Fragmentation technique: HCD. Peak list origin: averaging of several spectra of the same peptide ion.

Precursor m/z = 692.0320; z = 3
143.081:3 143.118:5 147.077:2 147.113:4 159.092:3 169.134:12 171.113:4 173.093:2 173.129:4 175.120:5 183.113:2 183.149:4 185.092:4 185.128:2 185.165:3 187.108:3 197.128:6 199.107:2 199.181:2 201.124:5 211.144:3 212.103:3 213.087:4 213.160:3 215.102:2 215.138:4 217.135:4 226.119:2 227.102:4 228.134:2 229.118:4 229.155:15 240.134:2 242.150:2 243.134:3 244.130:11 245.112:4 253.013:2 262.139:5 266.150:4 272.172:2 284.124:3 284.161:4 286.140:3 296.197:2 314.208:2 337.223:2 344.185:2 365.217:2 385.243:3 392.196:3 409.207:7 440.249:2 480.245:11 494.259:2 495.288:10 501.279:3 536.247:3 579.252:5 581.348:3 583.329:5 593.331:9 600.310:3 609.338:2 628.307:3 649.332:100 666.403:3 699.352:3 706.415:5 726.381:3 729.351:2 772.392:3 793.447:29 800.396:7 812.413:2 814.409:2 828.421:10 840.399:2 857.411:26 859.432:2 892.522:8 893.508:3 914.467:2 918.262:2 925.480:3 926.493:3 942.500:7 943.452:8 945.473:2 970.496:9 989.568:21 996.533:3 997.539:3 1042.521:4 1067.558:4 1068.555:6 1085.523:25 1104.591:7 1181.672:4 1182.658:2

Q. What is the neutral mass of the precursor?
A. 2073.074 Da; that is (m/z − 1.00728) times 3.

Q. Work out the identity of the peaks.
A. y1 at 147.113, y2 at 262.139, y3 at 409.207, y4 at 480.245, y5 at 593.331, y6 at 706.415, y7 at 793.447, y8 at 892.522, y9 at 989.568, y9^2 at 495.288, y10 at 1104.591, y11^2 at 609.338, b2 at 215.102, b5 at 628.307, b7 at 800.396, b8 at 857.411, b9 at 970.496, b10 at 1085.523, y2-H2O at 244.130, y2-NH3 at 245.112, a2 at 187.108, a5 at 600.310, a7 at 772.392, a9 at 942.500, int(PVS-H2O) at 266.150, int(PVS) at 284.161, int(GID) at 286.140, int(SLI-H2O) at 296.197, int(SLI) at 314.208, int(SLIA) at 385.243

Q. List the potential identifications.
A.
1. VDVR[Carbamyl]DATGIDPVSLIAFDK (99%)